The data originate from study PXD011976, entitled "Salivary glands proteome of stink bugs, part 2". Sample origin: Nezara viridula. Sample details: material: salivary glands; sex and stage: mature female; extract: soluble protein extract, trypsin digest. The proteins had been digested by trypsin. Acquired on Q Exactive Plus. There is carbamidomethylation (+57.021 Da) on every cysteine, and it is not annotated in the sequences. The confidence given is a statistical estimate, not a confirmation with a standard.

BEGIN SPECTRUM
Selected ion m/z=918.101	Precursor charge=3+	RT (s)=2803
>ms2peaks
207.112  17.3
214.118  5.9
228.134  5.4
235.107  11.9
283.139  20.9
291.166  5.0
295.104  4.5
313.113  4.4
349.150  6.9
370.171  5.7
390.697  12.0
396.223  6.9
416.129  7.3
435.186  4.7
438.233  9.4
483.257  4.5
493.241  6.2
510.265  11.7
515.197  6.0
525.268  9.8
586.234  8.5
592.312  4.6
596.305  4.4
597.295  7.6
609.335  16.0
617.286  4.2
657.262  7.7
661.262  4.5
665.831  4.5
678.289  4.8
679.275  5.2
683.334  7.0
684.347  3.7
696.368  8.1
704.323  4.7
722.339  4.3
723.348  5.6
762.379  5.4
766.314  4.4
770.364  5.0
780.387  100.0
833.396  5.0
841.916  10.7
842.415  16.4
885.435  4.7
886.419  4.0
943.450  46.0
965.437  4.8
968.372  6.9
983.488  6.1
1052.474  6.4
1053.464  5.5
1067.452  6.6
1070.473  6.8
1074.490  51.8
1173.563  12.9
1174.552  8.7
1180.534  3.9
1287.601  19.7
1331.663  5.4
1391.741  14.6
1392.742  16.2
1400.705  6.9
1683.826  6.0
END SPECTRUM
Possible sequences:
  SFNPSYSSLSPGQINVMYPSASFGSK (confidence 99%)
Modified residues: none; Bonds covered: 14 of 25; Observed mass: 2751.281 Da
Fragment matches: 291.17 is y3 | 438.23 is y4 | 525.27 is y5 | 596.31 is y6 | 683.33 is y7 | 780.39 is y8 | 390.70 is y8²⁺ | 943.45 is y9 | 1074.49 is y10 | 1173.56 is y11 | 1287.60 is y12 | 841.92 is y16²⁺ | 885.44 is y17²⁺ | 235.11 is b2 | 349.15 is b3 | 1070.47 is b10 | 762.38 is y8-H2O | 833.40 is y16-NH3²⁺ | 678.29 is b6-H2O | 679.28 is b6-NH3 | 965.44 is b9-H2O | 1052.47 is b10-H2O | 207.11 is a2 | 214.12 is int. NV | 228.13 is int. IN | 283.14 is int. PGQ | 370.17 is int. SPGQ | 396.22 is int. PGQI | 435.19 is int. PSYS | 510.27 is int. PGQIN | 609.34 is int. PGQINV | 842.42 is y16²⁺ isotope